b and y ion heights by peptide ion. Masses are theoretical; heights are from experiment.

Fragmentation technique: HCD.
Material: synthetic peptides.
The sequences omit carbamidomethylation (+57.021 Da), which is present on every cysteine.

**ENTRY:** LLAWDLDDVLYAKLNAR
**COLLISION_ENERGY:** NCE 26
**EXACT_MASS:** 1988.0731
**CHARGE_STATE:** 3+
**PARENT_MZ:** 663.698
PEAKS
175.119: 2 (y(1))
227.175: 38 (b(2))
246.156: 1 (y(2))
298.213: 11 (b(3))
360.199: 2 (y(3))
418.243: 1 (y(7)²⁺)
473.283: 3 (y(4))
474.785: 1 (y(8)²⁺)
484.292: 1 (b(4))
524.319: 2 (y(9)²⁺)
581.833: 2 (y(10)²⁺)
599.319: 2 (b(5))
601.378: 2 (y(5))
639.346: 8 (y(11)²⁺)
672.415: 4 (y(6))
695.888: 14 (y(12)²⁺)
712.403: 1 (b(6))
753.402: 40 (y(13)²⁺)
815.448: 1 (b(14)²⁺)
835.478: 8 (y(7))
846.441: 44 (y(14)²⁺)
881.960: 100 (y(15)²⁺)
938.502: 10 (y(16)²⁺)
948.562: 6 (y(8))
1041.525: 1 (b(9))
1047.631: 2 (y(9))
1162.658: 2 (y(10))
1277.685: 1 (y(11))
1505.796: 1 (y(13))

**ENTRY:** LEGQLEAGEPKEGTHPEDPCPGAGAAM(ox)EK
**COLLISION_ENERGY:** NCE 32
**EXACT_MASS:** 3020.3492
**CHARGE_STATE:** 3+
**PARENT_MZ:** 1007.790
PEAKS
147.113: 8 (y(1))
243.134: 64 (b(2))
276.155: 8 (y(2))
283.136: 3 (y(5)²⁺)
300.155: 15 (b(3))
423.191: 13 (y(3))
424.203: 3 (y(9)²⁺)
428.214: 54 (b(4))
494.228: 16 (y(4))
541.298: 15 (b(5))
552.744: 10 (y(11)²⁺)
565.265: 3 (y(5))
622.286: 14 (y(6))
670.341: 9 (b(6))
693.324: 6 (y(7))
723.305: 31 (y(14)²⁺)
741.378: 6 (b(7))
750.345: 4 (y(8))
788.884: 9 (b(15)²⁺)
791.835: 4 (y(15)²⁺)
798.399: 5 (b(8))
847.398: 58 (y(9))
870.869: 7 (y(17)²⁺)
901.931: 7 (b(17)²⁺)
935.391: 4 (y(18)²⁺)
959.445: 31 (b(18)²⁺)
1047.965: 41 (y(20)²⁺)
1087.987: 7 (b(20)²⁺)
1104.481: 100 (y(11))
1112.486: 4 (y(21)²⁺)
1140.997: 22 (y(22)²⁺)
1176.515: 22 (y(23)²⁺)
1200.542: 8 (b(23)²⁺)
1219.508: 9 (y(12))
1241.036: 21 (y(24)²⁺)
1297.578: 17 (y(25)²⁺)
1300.090: 4 (b(26)²⁺)
1390.119: 6 (y(27)²⁺)
1439.701: 4 (b(14))
1445.604: 27 (y(14))
1576.760: 10 (b(15))

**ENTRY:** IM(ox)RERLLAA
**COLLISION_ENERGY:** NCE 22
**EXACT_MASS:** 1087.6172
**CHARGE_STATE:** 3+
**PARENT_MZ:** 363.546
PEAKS
161.092: 6 (y(2))
209.118: 1 (b(3)²⁺)
261.127: 1 (b(2))
273.639: 1 (b(4)²⁺)
274.176: 1 (y(3))
351.689: 2 (b(5)²⁺)
408.231: 6 (b(6)²⁺)
414.756: 1 (y(7)²⁺)
464.773: 57 (b(7)²⁺)
488.274: 12 (y(8)²⁺)
500.292: 100 (b(8)²⁺)
543.361: 1 (y(5))
546.270: 1 (b(4))

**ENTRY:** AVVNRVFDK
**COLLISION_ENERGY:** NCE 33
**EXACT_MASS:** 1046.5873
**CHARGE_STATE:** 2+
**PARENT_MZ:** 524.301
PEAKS
147.113: 36 (y(1))
171.113: 39 (b(2))
262.140: 20 (y(2))
270.181: 3 (b(3))
270.666: 2 (b(5)²⁺)
409.208: 10 (y(3))
439.248: 34 (y(7)²⁺)
488.782: 19 (y(8)²⁺)
508.277: 3 (y(4))
540.325: 13 (b(5))
639.394: 8 (b(6))
664.378: 4 (y(5))
778.421: 41 (y(6))
786.462: 18 (b(7))
877.489: 100 (y(7))
901.489: 44 (b(8))

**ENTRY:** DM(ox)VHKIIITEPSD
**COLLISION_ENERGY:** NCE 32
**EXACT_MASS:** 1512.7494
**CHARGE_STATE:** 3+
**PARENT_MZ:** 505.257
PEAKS
134.045: 100 (y(1))
221.077: 23 (y(2))
263.070: 20 (b(2))
314.150: 2 (b(5)²⁺)
318.130: 42 (y(3))
362.138: 3 (b(3))
370.692: 7 (b(6)²⁺)
427.234: 9 (b(7)²⁺)
483.776: 6 (b(8)²⁺)
499.197: 7 (b(4))
534.299: 13 (b(9)²⁺)
576.817: 4 (y(10)²⁺)
598.821: 26 (b(10)²⁺)
627.292: 10 (b(5))
647.347: 5 (b(11)²⁺)
690.863: 1 (b(12)²⁺)
740.376: 13 (b(6))
853.460: 11 (b(7))
966.544: 8 (b(8))
1067.592: 2 (b(9))
1196.634: 2 (b(10))

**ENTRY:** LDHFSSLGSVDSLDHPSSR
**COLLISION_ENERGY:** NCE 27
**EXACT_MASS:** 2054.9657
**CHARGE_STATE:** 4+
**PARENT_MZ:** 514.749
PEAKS
175.119: 3 (y(1))
229.118: 4 (b(2))
262.151: 2 (y(2))
292.151: 4 (y(5)²⁺)
349.664: 4 (y(6)²⁺)
366.177: 3 (b(3))
371.516: 5 (y(10)³⁺)
406.206: 8 (y(7)²⁺)
446.236: 22 (y(4))
449.723: 27 (y(8)²⁺)
507.236: 100 (y(9)²⁺)
513.246: 3 (b(4))
556.770: 27 (y(10)²⁺)
583.295: 8 (y(5))
600.278: 24 (b(5))
600.286: 24 (y(11)²⁺)
628.797: 60 (y(12)²⁺)
685.339: 3 (y(13)²⁺)
687.310: 20 (b(6))
698.322: 6 (y(6))
800.394: 6 (b(7))
857.415: 5 (b(8))
898.438: 3 (y(8))
944.447: 5 (b(9))

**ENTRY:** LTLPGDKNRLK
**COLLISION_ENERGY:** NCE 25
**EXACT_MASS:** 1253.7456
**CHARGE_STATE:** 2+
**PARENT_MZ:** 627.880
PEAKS
147.113: 2 (y(1))
215.139: 10 (b(2))
260.197: 1 (y(2))
328.223: 1 (b(3))
415.746: 1 (y(7)²⁺)
464.272: 100 (y(8)²⁺)
498.285: 2 (b(9)²⁺)
520.814: 41 (y(9)²⁺)
530.341: 3 (y(4))
554.827: 6 (b(10)²⁺)
571.338: 8 (y(10)²⁺)
597.324: 5 (b(6))
658.436: 9 (y(5))
773.463: 1 (y(6))
830.484: 3 (y(7))
927.537: 50 (y(8))
995.563: 1 (b(9))
1040.621: 4 (y(9))

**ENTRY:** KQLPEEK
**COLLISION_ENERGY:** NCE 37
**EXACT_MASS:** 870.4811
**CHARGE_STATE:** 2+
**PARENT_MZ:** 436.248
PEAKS
147.113: 35 (y(1))
251.629: 2 (y(4)²⁺)
257.161: 9 (b(2))
276.155: 44 (y(2))
370.245: 16 (b(3))
405.198: 9 (y(3))
467.298: 1 (b(4))
502.251: 100 (y(4))
596.340: 4 (b(5))
615.335: 22 (y(5))
725.383: 6 (b(6))
743.393: 5 (y(6))

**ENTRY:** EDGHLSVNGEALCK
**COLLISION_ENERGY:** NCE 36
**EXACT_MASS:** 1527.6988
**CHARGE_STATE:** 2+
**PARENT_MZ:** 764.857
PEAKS
147.113: 38 (y(1))
307.143: 100 (y(2))
420.228: 24 (y(3))
439.157: 62 (b(4))
491.265: 23 (y(4))
552.241: 25 (b(5))
677.329: 9 (y(6))
738.342: 6 (b(7))
791.372: 24 (y(7))
890.440: 7 (y(8))
977.472: 39 (y(9))
1038.449: 21 (b(10))
1090.556: 28 (y(10))
1109.486: 20 (b(11))

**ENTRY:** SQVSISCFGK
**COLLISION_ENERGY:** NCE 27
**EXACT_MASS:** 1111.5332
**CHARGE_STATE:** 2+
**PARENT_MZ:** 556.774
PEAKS
147.113: 2 (y(1))
204.134: 4 (y(2))
216.098: 100 (b(2))
315.166: 20 (b(3))
351.203: 6 (y(3))
402.198: 4 (b(4))
449.229: 2 (y(8)²⁺)
511.233: 6 (y(4))
513.258: 2 (y(9)²⁺)
515.282: 1 (b(5))
598.265: 27 (y(5))
711.349: 17 (y(6))
798.381: 91 (y(7))
897.450: 94 (y(8))

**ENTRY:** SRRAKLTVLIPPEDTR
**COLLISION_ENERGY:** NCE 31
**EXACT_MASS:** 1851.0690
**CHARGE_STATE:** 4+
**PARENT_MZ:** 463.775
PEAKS
175.119: 7 (y(1))
244.140: 1 (b(2))
276.167: 31 (y(2))
304.863: 1 (b(8)³⁺)
309.148: 13 (y(5)²⁺)
342.557: 1 (b(9)³⁺)
357.674: 64 (y(6)²⁺)
391.194: 4 (y(3))
400.242: 1 (b(3))
407.256: 2 (b(7)²⁺)
412.603: 1 (b(11)³⁺)
414.217: 1 (y(7)²⁺)
456.791: 15 (b(8)²⁺)
471.279: 1 (b(4))
513.333: 100 (b(9)²⁺)
520.236: 4 (y(4))
569.875: 76 (b(10)²⁺)
617.289: 45 (y(5))
714.342: 25 (y(6))
912.574: 1 (b(8))
1025.658: 1 (b(9))

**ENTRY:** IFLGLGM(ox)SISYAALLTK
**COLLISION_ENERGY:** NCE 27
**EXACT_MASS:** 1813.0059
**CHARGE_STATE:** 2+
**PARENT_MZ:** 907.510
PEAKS
147.113: 6 (y(1))
248.160: 22 (y(2))
261.160: 73 (b(2))
361.245: 21 (y(3))
374.244: 12 (b(3))
431.265: 47 (b(4))
474.329: 17 (y(4))
544.349: 14 (b(5))
545.366: 14 (y(5))
601.371: 6 (b(6))
607.328: 5 (y(11)²⁺)
616.403: 15 (y(6))
635.839: 4 (y(12)²⁺)
692.381: 7 (y(13)²⁺)
720.892: 16 (y(14)²⁺)
748.406: 8 (b(7))
777.434: 100 (y(15)²⁺)
779.466: 14 (y(7))
835.438: 6 (b(8))
850.968: 16 (y(16)²⁺)
866.498: 61 (y(8))
948.522: 4 (b(9))
979.582: 20 (y(9))
1035.554: 2 (b(10))
1066.614: 43 (y(10))
1213.650: 22 (y(11))
1269.655: 1 (b(12))
1270.671: 98 (y(12))
1340.692: 4 (b(13))
1383.755: 17 (y(13))
1440.777: 50 (y(14))
1453.776: 2 (b(14))
1553.861: 15 (y(15))
1566.860: 1 (b(15))

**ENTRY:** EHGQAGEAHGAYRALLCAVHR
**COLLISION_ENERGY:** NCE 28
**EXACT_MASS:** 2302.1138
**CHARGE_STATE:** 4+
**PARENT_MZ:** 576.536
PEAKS
175.119: 12 (y(1))
267.109: 32 (b(2))
324.130: 3 (b(3))
459.197: 3 (b(9)²⁺)
482.283: 3 (y(4))
508.605: 21 (y(13)³⁺)
532.284: 22 (y(14)³⁺)
554.610: 2 (b(16)³⁺)
594.306: 13 (y(16)³⁺)
617.985: 17 (y(17)³⁺)
629.846: 3 (y(10)²⁺)
642.314: 4 (y(5))
660.671: 2 (y(18)³⁺)
665.364: 7 (y(11)²⁺)
679.678: 100 (y(19)³⁺)
693.875: 41 (y(12)²⁺)
709.290: 5 (b(7))
710.341: 4 (b(20)³⁺)
725.364: 3 (y(20)³⁺)
762.404: 11 (y(13)²⁺)
780.327: 5 (b(8))
797.923: 6 (y(14)²⁺)
890.955: 4 (y(16)²⁺)
926.473: 8 (y(17)²⁺)
996.479: 4 (b(19)²⁺)

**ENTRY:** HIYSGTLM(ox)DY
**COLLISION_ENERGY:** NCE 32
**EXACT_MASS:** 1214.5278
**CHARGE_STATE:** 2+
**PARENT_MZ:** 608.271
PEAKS
182.081: 63 (y(1))
251.150: 42 (b(2))
297.108: 100 (y(2))
414.214: 10 (b(3))
444.144: 18 (y(3))
558.267: 15 (b(5))
659.315: 55 (b(6))
772.399: 57 (b(7))
919.434: 19 (b(8))
1034.461: 14 (b(9))